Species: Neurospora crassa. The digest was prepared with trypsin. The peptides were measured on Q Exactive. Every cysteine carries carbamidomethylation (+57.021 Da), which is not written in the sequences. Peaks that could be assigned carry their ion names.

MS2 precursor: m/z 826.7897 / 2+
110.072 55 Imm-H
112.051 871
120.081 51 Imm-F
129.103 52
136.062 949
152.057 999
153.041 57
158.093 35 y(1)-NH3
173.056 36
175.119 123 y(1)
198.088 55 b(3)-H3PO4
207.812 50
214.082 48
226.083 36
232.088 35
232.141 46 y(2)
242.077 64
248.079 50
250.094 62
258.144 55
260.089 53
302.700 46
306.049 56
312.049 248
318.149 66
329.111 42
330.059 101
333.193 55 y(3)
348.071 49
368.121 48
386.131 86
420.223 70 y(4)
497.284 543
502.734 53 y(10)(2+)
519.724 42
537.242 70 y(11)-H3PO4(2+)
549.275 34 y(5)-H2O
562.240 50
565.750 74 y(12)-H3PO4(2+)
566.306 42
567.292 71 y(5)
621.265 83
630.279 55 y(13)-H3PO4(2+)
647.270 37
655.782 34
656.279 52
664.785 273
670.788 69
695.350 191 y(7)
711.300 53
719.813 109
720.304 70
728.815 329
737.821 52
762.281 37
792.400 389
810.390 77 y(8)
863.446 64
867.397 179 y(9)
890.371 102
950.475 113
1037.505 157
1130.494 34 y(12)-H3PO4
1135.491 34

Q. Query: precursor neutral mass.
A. 1651.565 Da; that is (m/z − 1.00728) times 2.

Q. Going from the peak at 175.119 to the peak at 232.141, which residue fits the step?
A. The spacing of 57.022 matches glycine (G), whose residue mass is 57.021.

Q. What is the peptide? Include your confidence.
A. AGS[+79.9663]EGS[+79.9663]HGDGAFSTGR
Confidence in the match: 0.99

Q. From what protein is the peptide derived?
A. Uncharacterized protein (NCU07503, Q7SG39), residues 31 to 46.

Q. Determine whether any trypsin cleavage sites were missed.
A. None present.

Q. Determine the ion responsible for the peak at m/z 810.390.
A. The m/z 810.390 peak is y(8), meaning the last 8 residues (DGAFSTGR), charge 1+.

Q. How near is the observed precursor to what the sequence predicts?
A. The calculated m/z equals 826.7905; accordingly, the error equals -1.0 ppm.